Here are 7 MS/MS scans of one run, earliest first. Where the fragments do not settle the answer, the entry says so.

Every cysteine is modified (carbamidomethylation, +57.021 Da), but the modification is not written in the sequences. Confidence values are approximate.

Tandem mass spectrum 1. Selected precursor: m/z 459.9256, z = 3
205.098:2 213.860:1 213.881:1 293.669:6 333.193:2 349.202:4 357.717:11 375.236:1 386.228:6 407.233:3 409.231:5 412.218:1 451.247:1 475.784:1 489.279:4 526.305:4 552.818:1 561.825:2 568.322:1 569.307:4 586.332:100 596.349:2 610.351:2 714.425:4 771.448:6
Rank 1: SAPATGGVK(lac)KPHR
Conf.: 0.25
Next best: SAPATGGVKK(lac)PHR (confidence 0.10); another sequence or form (confidence 0.65)
Positional isomers that this scan does not fully resolve.
Observed mass: 1376.755 Da
Peak identities, taking the likeliest candidate: {"y11+++": 407.233, "y3": 409.231, "b9-H2O++": 412.218, "y8++": 475.784, "y9++": 526.305, "y10-H2O++": 552.818, "y10++": 561.825, "y11++": 610.351}

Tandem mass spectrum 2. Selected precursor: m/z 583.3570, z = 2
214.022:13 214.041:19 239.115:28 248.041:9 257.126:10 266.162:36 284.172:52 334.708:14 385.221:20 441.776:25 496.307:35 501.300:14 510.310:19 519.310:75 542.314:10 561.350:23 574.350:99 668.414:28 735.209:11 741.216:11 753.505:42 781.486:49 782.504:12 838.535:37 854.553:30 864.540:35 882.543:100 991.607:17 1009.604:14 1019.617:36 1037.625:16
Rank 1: RPITK(lac)ITHK
Conf.: 0.90
Observed mass: 1164.699 Da
Peak identities: {"int TH": 239.115, "y2-H2O": 266.162, "y2": 284.172, "b5++": 334.708, "y3": 385.221, "b7++": 441.776, "y8-H2O++": 496.307, "b8-H2O++": 501.300, "b8++": 510.310, "precursor-H2O++": 574.350, "b5": 668.414, "a6": 753.505, "b6": 781.486, "a7": 854.553, "b7-H2O": 864.540, "b7": 882.543, "y8-H2O": 991.607, "y8": 1009.604, "b8": 1019.617}

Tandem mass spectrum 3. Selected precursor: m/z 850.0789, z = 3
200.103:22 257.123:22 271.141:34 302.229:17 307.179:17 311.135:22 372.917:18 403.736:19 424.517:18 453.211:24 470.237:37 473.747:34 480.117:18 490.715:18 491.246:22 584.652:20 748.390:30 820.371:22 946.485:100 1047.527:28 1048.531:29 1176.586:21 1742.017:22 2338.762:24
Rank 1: AAQQAASSSGQGQQAQTPTGK(lac)QTDK as its M+2 isotope
Conf.: 0.40
Next best: another sequence or form (confidence 0.60)
Observed mass: 2547.215 Da (M+2 peak)
Peak identities: {"int AQ": 200.103, "int QQ": 257.123, "b3": 271.141, "b5-NH3": 453.211, "b5": 470.237, "y8++": 473.747, "y4": 491.246, "y6": 748.390, "y8": 946.485, "y9": 1047.527, "y9 M+1": 1048.531}

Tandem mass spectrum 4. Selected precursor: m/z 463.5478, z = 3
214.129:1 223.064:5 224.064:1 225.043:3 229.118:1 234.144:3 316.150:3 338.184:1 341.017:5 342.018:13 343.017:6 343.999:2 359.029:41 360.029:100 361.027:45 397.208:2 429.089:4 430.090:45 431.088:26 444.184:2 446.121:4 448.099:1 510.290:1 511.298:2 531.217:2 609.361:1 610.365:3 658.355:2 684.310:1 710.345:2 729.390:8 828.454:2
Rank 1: RGDDSFGDK(lac)YR as its M+1 isotope
Conf.: 0.40
Next best: another sequence or form (confidence 0.60)
Observed mass: 1387.622 Da (M+1 peak)
Peak identities: {"b2": 214.129, "y2": 338.184, "b4": 444.184, "b5": 531.217, "y5": 710.345}

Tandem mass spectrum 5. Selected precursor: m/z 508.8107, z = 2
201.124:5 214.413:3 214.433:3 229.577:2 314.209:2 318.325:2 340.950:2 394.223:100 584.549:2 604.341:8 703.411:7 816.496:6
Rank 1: SLLVQTK(lac)R
Conf.: 0.40
Next best: another sequence or form (confidence 0.60)
Observed mass: 1015.607 Da
Peak identities: {"b2": 201.124, "b3": 314.209, "y4": 604.341, "y5": 703.411, "y6": 816.496}

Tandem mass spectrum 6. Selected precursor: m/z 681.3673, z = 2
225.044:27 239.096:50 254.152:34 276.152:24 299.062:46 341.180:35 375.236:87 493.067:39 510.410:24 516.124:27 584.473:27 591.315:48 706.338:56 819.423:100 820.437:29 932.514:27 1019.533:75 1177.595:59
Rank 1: LASASLLDTDK(lac)R
Conf.: 0.75
Next best: another sequence or form (confidence 0.25)
Observed mass: 1360.720 Da
Peak identities: {"b3-H2O": 254.152, "y2": 375.236, "y4": 591.315, "y5": 706.338, "y6": 819.423, "y7": 932.514, "y8": 1019.533, "y10": 1177.595}

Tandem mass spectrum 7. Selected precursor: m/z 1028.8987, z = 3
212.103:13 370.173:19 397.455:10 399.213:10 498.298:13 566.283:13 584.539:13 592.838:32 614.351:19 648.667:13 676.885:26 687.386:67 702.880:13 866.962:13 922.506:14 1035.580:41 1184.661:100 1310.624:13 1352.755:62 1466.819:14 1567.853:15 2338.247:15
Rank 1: LPTSSKPPGAVPSNALTNPAPSK(lac)LPINSTR
Conf.: 0.40
Next best: another sequence or form (confidence 0.60)
Observed mass: 3083.674 Da
Peak identities: {"int NP": 212.103, "int PSNA": 370.173, "y10++": 592.838, "b6": 614.351, "y12++": 676.885, "y6": 687.386, "b15++": 702.880, "b18++": 866.962, "b11": 1035.580, "y10": 1184.661, "y12": 1352.755, "y13": 1466.819, "y14": 1567.853}

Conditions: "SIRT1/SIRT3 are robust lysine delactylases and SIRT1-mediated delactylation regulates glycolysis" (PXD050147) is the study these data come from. organism=Homo sapiens. The study asks whether the sirtuins SIRT1 and SIRT3 remove lysine lactylation (Kla) and which proteins they target. Proteins from wild-type, SIRT1 knockout and SIRT3 knockout HepG2 cells were digested, and lactylated or acetylated peptides were enriched with pan-specific antibodies and quantified. Cleaved with trypsin. Spectra were acquired by HCD fragmentation; the instrument was Q Exactive HF.